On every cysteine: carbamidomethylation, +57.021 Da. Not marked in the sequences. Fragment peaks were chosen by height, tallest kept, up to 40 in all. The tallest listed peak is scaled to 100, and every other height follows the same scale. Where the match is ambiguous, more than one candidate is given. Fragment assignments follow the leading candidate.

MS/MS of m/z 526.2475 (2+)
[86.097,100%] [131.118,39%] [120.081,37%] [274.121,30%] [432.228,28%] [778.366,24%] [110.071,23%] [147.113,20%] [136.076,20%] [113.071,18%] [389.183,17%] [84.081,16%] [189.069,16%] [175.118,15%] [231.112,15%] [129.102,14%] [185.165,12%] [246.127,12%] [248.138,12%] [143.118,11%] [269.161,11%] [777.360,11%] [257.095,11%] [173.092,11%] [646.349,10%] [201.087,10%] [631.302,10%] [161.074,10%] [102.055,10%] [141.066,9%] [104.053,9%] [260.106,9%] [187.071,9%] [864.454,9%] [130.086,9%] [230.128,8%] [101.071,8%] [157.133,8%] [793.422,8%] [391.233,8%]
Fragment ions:
imm. L/I	86.10
imm. H	110.07
imm. F	120.08
a2	246.13
y2	269.16
b2	274.12
y6	631.30
y7	778.37
Peptide call: LCFSTSSHL
Estimated confidence: probable, 90%
Matched intensity: 37%
Cleavages seen: 3 of 8
Protein: Heterogeneous nuclear ribonucleoprotein L-like (Hnrnpll, Q921F4)
Measured neutral mass: 1050.480 Da
Order not fixed by the main ion series: L1-C2, S4-S7, H8-L9

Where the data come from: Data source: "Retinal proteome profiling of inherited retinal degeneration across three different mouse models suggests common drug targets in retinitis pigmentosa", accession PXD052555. The sample was taken from Mus musculus. Frozen retinas ground in liquid nitrogen, lysed in SDC buffer, reduced with TCEP, alkylated with chloroacetamide, digested with Lys-C and trypsin, desalted on C18; label-free DDA LC-MS/MS on Q Exactive, MaxQuant/MaxLFQ quantification. Recorded for this sample: material: retina; genotype: wild type; health: healthy; time: postnatal day 38; setting: dark rearing to postnatal day 28, then cyclic light rearing for 9 days; sex: female. Proteins were cut into peptides with trypsin. Recorded with HCD fragmentation (instrument: Q Exactive).